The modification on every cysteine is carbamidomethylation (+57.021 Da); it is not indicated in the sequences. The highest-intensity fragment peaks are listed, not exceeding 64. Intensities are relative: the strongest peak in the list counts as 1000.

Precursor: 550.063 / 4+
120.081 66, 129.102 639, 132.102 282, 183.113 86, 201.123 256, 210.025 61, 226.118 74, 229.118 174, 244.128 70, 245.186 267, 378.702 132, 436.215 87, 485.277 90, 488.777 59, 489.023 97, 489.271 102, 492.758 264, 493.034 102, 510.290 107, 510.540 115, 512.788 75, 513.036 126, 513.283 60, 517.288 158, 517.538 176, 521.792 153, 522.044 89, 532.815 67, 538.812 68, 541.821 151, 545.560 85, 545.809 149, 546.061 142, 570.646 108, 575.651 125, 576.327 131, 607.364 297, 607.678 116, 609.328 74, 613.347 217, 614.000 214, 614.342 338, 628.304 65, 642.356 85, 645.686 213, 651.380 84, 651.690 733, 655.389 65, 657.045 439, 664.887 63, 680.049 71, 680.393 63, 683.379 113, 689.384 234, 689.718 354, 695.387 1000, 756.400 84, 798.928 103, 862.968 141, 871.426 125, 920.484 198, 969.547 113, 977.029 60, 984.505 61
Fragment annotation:
132.102: y1 +L
245.186: y2 +L
576.327: y15³⁺
244.128: b2 +DK
756.400: b6
378.702: b6²⁺
871.426: b7 +D
436.215: b7²⁺
920.484: b16²⁺
614.000: b16³⁺
977.029: b17²⁺ +L
651.690: b17³⁺
689.384: b18³⁺ +L
655.389: y12-NH3²⁺
226.118: b2-H2O
545.560: p-H2O⁴⁺
545.809: p-NH3⁴⁺
546.061: p-NH3⁴⁺+i
689.718: b18³⁺+i
Call: DKNLREDGEKAAREVKLLL - 90%
Modifications: none
Explained intensity: 33%
Bonds covered: 7 of 18
Residues whose order the peaks leave open: D1-K2, N3-L4, R5-E6, G8-K16

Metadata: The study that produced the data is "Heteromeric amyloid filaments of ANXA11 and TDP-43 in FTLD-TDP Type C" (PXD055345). Organism(s): Homo sapiens. Proteins were proteolysed with chymotrypsin. Instrument used: Q Exactive Plus. Fragmentation used: HCD.